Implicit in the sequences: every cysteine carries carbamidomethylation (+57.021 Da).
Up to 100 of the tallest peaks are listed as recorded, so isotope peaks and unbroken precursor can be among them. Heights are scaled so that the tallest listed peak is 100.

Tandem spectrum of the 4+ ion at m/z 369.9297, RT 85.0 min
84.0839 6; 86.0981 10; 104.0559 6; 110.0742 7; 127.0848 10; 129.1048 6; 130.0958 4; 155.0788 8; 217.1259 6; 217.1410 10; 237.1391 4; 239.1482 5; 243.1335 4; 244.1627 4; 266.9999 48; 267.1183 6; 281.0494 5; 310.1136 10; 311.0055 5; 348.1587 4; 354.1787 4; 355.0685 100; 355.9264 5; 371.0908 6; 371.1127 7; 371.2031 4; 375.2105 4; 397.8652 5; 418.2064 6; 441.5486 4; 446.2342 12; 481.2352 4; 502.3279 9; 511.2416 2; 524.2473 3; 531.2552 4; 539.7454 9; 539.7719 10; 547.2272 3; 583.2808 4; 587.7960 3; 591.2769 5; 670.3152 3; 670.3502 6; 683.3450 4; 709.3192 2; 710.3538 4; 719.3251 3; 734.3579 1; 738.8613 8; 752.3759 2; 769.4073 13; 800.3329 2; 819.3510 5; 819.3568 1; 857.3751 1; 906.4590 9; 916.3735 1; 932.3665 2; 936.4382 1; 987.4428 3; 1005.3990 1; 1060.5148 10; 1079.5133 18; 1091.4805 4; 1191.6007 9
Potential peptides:
- GPMIGN[Deamidated]HVSHANNK | 95%
Molecular formula: C61H97N21O20S | Theoretical neutral mass: 1475.6939 Da | Protein: Large ribosomal subunit protein bL28 (rpmB, P66142) | Protein's organism: Helicobacter pylori | Observed mass: 1475.690 Da
Identified fragments: [(86.0981, "immonium L/I"), (110.0742, "immonium H"), (127.0848, "a2"), (155.0788, "b2"), (310.1136, "int. GN[Deamidated]H"), (397.8652, "y11^3"), (441.5486, "y12^3"), (446.2342, "y4"), (511.2416, "y9^2"), (539.7454, "y10^2"), (670.3152, "y6"), (710.3538, "y13^2"), (752.3759, "y7-NH3"), (769.4073, "y7"), (906.4590, "y8"), (1191.6007, "y11")]

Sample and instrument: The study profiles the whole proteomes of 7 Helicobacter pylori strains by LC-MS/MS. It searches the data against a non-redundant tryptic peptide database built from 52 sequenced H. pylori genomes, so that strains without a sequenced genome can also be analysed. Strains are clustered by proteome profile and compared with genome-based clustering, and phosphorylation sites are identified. Recorded for this sample: organism: Helicobacter pylori. The enzyme used for digestion was trypsin.